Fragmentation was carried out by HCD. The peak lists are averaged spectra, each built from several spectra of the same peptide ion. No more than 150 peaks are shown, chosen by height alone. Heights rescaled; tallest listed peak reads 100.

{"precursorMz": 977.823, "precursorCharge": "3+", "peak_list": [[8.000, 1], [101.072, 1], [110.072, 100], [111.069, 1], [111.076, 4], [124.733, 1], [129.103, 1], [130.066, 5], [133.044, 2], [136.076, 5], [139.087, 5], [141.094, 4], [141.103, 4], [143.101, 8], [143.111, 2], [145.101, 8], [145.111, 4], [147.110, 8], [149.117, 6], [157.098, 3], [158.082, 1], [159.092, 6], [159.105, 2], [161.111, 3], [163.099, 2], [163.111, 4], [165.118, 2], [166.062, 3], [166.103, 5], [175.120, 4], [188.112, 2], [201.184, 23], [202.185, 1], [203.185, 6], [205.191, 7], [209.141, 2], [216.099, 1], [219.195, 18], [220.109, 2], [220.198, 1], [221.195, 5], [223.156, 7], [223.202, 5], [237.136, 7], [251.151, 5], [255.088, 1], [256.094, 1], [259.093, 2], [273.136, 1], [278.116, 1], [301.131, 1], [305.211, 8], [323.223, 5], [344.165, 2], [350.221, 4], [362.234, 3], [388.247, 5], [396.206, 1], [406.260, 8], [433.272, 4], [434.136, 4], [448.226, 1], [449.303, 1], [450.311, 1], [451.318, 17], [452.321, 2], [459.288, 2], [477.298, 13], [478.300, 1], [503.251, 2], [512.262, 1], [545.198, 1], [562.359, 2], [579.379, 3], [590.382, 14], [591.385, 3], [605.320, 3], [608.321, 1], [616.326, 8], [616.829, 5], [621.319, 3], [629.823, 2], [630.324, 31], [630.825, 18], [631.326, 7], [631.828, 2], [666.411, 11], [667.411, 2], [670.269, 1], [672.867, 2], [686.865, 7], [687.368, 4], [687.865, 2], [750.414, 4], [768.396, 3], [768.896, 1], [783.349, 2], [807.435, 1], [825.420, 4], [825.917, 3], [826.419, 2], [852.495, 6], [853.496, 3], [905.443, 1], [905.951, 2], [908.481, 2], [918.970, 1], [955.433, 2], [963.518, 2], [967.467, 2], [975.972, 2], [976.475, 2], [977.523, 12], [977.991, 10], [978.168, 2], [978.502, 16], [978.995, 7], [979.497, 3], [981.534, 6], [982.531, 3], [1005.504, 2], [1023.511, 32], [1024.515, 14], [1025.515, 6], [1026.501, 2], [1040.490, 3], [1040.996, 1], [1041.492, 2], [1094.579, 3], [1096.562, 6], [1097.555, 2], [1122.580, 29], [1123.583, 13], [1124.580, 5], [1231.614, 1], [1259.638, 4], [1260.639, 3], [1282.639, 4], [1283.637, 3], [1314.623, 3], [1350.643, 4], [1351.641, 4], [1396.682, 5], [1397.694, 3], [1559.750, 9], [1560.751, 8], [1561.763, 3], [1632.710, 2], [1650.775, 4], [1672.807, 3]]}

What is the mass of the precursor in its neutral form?
2930.447 Da, which is the difference m/z − 1.00728 multiplied by 3.

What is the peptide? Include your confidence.
(itraq8)-TAIC(cam)GTDVHIYNWDEWSQK(itraq8)
Confidence: 99%

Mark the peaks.
101.072 (immonium Q), 110.072 (immonium H), 111.076 (immonium H isotope), 133.044 (immonium C(cam)), 136.076 (immonium Y), 159.092 (immonium W), 209.141 (int(VH-CO)), 216.099 (int(SQ)), 223.156 (int(HI-CO)), 237.136 (int(VH)), 251.151 (int(HI)), 273.136 (int(NW-CO)), 278.116 (int(YN)), 301.131 (int(NW)), 305.211 (whole tag), 350.221 (int(VHI)), 406.260 (b1), 434.136 (int(C(cam)GTD)), 449.303 (a2), 450.311 (a2 isotope), 451.318 (y1), 452.321 (y1 isotope), 459.288 (b2-H2O), 477.298 (b2), 478.300 (b2 isotope), 545.198 (int(NWDE)), 562.359 (y2-NH3), 579.379 (y2), 590.382 (b3), 591.385 (b3 isotope), 621.319 (b9-H2O++), 630.324 (b9++), 630.825 (b9++ isotope), 631.326 (b9++ 2nd isotope), 631.828 (b9++ 3rd isotope), 666.411 (y3), 667.411 (y3 isotope), 686.865 (b10++), 687.368 (b10++ isotope), 687.865 (b10++ 2nd isotope), 750.414 (b4), 768.396 (b11++), 768.896 (b11++ isotope), 807.435 (b5), 825.420 (b12++), 825.917 (b12++ isotope), 826.419 (b12++ 2nd isotope), 852.495 (y4), 853.496 (y4 isotope), 905.443 (y11++), 908.481 (b6), 963.518 (y5-H2O), 967.467 (b14-NH3++), 975.972 (b14++), 976.475 (b14++ isotope), 981.534 (y5), 982.531 (y5 isotope), 1005.504 (b7-H2O), 1023.511 (b7), 1024.515 (b7 isotope), 1025.515 (b7 2nd isotope), 1040.490 (b15++), 1040.996 (b15++ isotope), 1041.492 (b15++ 2nd isotope), 1094.579 (a8), 1096.562 (y6), 1097.555 (y6 isotope), 1122.580 (b8), 1123.583 (b8 isotope), 1124.580 (b8 2nd isotope), 1259.638 (b9), 1260.639 (b9 isotope), 1282.639 (y7), 1283.637 (y7 isotope), 1396.682 (y8), 1397.694 (y8 isotope), 1559.750 (y9), 1560.751 (y9 isotope), 1561.763 (y9 2nd isotope)

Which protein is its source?
L-threonine 3-dehydrogenase (tdh, P07913), residues 35 to 53.

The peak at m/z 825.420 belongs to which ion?
m/z 825.420 is labelled b12++, which refers to the first 12 residues (TAICGTDVHIYN), charge 2+.